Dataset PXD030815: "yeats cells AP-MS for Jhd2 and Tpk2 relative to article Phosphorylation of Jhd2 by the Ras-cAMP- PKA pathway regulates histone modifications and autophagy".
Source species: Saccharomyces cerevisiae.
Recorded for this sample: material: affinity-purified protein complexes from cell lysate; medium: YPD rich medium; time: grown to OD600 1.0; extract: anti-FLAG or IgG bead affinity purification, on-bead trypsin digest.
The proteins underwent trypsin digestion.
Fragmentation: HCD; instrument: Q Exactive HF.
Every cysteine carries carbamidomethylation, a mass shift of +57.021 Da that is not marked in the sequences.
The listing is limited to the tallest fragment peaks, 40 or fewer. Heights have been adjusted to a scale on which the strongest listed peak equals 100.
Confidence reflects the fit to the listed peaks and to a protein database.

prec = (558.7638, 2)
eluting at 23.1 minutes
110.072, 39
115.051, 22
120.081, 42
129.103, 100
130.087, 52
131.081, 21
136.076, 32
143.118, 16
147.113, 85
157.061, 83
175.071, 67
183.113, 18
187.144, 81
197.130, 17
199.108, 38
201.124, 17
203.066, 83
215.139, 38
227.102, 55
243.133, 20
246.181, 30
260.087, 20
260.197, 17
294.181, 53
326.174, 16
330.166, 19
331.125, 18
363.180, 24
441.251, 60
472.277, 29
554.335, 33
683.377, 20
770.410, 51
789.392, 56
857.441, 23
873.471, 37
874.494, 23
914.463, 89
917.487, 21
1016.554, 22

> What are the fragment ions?
120.081,F immonium
129.103,y1-H2O
130.087,y1-NH3
147.113,y1
175.071,a2
203.066,b2
215.139,int EI-CO
243.133,int EI
260.087,b3
294.181,y2
330.166,int SEI
441.251,y3
554.335,y4
683.377,y5
770.410,y6
857.441,y7
914.463,y8

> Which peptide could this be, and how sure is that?
SDGSSEIFFK (99%)

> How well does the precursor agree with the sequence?
From the calculated m/z, 558.7640, an error of -0.4 ppm follows.